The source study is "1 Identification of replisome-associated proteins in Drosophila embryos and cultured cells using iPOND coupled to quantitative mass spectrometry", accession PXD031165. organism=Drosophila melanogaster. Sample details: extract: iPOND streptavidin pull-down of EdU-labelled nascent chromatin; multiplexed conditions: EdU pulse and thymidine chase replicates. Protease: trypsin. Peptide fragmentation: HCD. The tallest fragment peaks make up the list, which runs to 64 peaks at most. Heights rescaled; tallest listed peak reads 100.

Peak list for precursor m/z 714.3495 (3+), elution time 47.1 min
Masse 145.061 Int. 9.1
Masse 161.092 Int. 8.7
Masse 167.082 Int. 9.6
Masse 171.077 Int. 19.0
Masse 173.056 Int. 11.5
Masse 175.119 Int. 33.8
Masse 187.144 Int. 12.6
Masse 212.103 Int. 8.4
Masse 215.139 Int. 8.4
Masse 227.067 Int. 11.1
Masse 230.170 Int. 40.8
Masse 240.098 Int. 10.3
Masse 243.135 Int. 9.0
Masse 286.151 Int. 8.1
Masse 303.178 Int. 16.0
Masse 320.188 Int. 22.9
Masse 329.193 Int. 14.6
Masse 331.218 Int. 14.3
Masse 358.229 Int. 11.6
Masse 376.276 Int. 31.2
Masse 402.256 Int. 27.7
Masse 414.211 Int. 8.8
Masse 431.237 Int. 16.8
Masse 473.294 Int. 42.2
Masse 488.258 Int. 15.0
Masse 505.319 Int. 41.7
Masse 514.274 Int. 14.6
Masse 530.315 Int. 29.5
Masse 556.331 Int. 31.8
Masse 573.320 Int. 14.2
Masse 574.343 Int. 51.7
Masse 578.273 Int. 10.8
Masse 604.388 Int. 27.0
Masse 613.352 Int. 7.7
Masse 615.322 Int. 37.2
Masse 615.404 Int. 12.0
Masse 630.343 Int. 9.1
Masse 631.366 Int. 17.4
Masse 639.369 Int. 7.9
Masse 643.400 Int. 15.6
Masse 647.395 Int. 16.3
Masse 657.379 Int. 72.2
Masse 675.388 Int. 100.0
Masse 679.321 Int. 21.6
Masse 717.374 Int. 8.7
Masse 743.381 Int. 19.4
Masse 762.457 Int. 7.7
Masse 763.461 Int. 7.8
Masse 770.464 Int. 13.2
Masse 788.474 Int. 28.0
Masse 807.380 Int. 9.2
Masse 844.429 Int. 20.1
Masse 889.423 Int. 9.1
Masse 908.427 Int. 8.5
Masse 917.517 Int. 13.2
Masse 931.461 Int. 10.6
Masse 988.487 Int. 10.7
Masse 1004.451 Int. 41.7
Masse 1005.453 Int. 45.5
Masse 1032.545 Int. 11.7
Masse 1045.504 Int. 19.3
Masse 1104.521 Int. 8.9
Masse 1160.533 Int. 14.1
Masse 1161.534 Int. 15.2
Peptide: [TMT6plex]-TAATTLEDGGSTQTM[Oxidation]QQR (confidence 99%)
Theoretical neutral mass: 2140.0269 Da
Mass error: -0.1 ppm
Intensity explained: 63%
Bond coverage: 15 of 17
From protein: LD05679p (Lipt1, Q8SX78)
Location: 263-280
Taxon: Drosophila melanogaster
Residues whose order the peaks leave open: G9-S11
Assignments:
Masse 145.061 Int. 9.1 internal GS
Masse 161.092 Int. 8.7 none
Masse 167.082 Int. 9.6 none
Masse 171.077 Int. 19.0 none
Masse 173.056 Int. 11.5 internal DG
Masse 175.119 Int. 33.8 y1
Masse 187.144 Int. 12.6 internal TL-CO
Masse 212.103 Int. 8.4 none
Masse 215.139 Int. 8.4 internal TL
Masse 227.067 Int. 11.1 none
Masse 230.170 Int. 40.8 whole tag
Masse 240.098 Int. 10.3 none
Masse 243.135 Int. 9.0 internal LE
Masse 286.151 Int. 8.1 y2-NH3
Masse 303.178 Int. 16.0 y2
Masse 320.188 Int. 22.9 none
Masse 329.193 Int. 14.6 none
Masse 331.218 Int. 14.3 b1
Masse 358.229 Int. 11.6 none
Masse 376.276 Int. 31.2 none
Masse 402.256 Int. 27.7 b2
Masse 414.211 Int. 8.8 y3-NH3
Masse 431.237 Int. 16.8 y3
Masse 473.294 Int. 42.2 b3
Masse 488.258 Int. 15.0 none
Masse 505.319 Int. 41.7 none
Masse 514.274 Int. 14.6 y4-CH4SO
Masse 530.315 Int. 29.5 none
Masse 556.331 Int. 31.8 b4-H2O
Masse 573.320 Int. 14.2 none
Masse 574.343 Int. 51.7 b4
Masse 578.273 Int. 10.8 y4
Masse 604.388 Int. 27.0 none
Masse 613.352 Int. 7.7 none
Masse 615.322 Int. 37.2 y5-CH4SO
Masse 615.404 Int. 12.0 none
Masse 630.343 Int. 9.1 none
Masse 631.366 Int. 17.4 none
Masse 639.369 Int. 7.9 none
Masse 643.400 Int. 15.6 none
Masse 647.395 Int. 16.3 a5
Masse 657.379 Int. 72.2 b5-H2O
Masse 675.388 Int. 100.0 b5
Masse 679.321 Int. 21.6 y5
Masse 717.374 Int. 8.7 none
Masse 743.381 Int. 19.4 y6-CH4SO
Masse 762.457 Int. 7.7 none
Masse 763.461 Int. 7.8 none
Masse 770.464 Int. 13.2 b6-H2O
Masse 788.474 Int. 28.0 b6
Masse 807.380 Int. 9.2 y6
Masse 844.429 Int. 20.1 y7-CH4SO
Masse 889.423 Int. 9.1 none
Masse 908.427 Int. 8.5 y7
Masse 917.517 Int. 13.2 b7
Masse 931.461 Int. 10.6 y8-CH4SO
Masse 988.487 Int. 10.7 y9-CH4SO
Masse 1004.451 Int. 41.7 none
Masse 1005.453 Int. 45.5 none
Masse 1032.545 Int. 11.7 b8
Masse 1045.504 Int. 19.3 y10-CH4SO
Masse 1104.521 Int. 8.9 none
Masse 1160.533 Int. 14.1 y11-CH4SO
Masse 1161.534 Int. 15.2 y11-CH4SO+i